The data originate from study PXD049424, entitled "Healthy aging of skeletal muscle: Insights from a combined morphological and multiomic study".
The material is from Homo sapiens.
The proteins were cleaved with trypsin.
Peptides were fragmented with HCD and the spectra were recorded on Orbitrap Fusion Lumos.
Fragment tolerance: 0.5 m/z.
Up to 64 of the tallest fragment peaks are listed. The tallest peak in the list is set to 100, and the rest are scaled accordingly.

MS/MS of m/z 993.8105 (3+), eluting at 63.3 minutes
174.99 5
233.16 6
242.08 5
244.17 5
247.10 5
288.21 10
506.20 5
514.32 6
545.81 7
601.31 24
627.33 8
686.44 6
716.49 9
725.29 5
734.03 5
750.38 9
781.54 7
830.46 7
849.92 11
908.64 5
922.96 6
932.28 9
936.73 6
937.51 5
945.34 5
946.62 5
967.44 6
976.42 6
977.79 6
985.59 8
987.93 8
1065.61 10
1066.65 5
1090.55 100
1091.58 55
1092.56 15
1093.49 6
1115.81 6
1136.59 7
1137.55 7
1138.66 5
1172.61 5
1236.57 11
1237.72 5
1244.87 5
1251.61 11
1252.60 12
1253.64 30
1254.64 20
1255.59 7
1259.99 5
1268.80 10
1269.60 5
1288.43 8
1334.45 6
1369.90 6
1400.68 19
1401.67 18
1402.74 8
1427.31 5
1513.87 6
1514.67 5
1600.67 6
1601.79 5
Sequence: KLYTEDWEADKSLFYPYNDSPELR [99%]
Modifications: none
Calculated monoisotopic mass: 2978.3974 Da
Intensity explained: 66%
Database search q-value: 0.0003
Source protein: Nebulin (NEB, P20929)
Organism: Homo sapiens
Precursor neutral mass: 2978.410 Da
Order not fixed by the main ion series: K1-L2, E5-D6, W7-E8, P16-Y17, P21-E22, L23-R24
Ion assignments: 288.21 = y2, 514.32 = y4, 601.31 = y5, 716.49 = y6, 830.46 = y7, 1090.55 = y9, 545.81 = y9²⁺, 1253.64 = y10, 627.33 = y10²⁺, 1400.68 = y11, 1513.87 = y12, 1600.67 = y13, 1115.81 = y18²⁺, 1288.43 = y21²⁺, 1369.90 = y22²⁺, 242.08 = b2, 506.20 = b4, 750.38 = b6, 1065.61 = b8, 1136.59 = b9, 1251.61 = b10, 734.03 = b12²⁺, 976.42 = y8-NH3, 1236.57 = y10-NH3, 781.54 = b13-H2O²⁺, 1091.58 = y9+i, 1254.64 = y10+i, 1401.67 = y11+i, 1514.67 = y12+i, 1601.79 = y13+i